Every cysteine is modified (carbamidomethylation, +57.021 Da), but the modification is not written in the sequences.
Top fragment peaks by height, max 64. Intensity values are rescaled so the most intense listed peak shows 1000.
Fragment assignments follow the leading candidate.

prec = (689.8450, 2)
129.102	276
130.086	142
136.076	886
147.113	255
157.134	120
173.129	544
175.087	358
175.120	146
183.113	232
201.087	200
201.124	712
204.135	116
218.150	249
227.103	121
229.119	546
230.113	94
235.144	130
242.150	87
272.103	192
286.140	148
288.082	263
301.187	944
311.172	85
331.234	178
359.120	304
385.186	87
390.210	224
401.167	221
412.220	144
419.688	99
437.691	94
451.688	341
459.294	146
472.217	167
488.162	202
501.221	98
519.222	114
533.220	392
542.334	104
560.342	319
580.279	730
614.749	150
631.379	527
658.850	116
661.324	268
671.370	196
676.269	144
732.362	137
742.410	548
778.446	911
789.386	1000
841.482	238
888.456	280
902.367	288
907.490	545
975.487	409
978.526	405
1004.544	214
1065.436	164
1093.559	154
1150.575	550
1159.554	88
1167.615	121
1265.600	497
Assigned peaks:
- 147.113: y1
- 218.150: y2
- 331.234: y3
- 459.294: y4
- 560.342: y5
- 631.379: y6
- 778.446: y7
- 907.490: y8
- 978.526: y9
- 1093.559: y10
- 1150.575: y11
- 1265.600: y12
- 229.119: b2
- 286.140: b3
- 401.167: b4
- 129.102: y1-H2O
- 130.086: y1-NH3
- 542.334: y5-H2O
- 201.124: a2
- 288.082: DGD internal
- 359.120: DGDA internal
Suggested sequence: IDGDAEFATQIAK - very strong
PTMs: none | Chemical formula: C60H95N15O22 | Calculated mass: 1377.6776 Da | Precursor mass error: -1.6 ppm | Explained intensity: 40% | Measured neutral mass: 1377.675 Da | Order not shown by the fragments: none

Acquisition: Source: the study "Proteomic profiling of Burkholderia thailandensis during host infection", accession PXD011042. Organisms in this study: Homo sapiens and Burkholderia thailandensis. Recorded for this sample: extract: total lysate (input); fraction: gel band 9. The digest was prepared with trypsin. Source instrument: Q Exactive.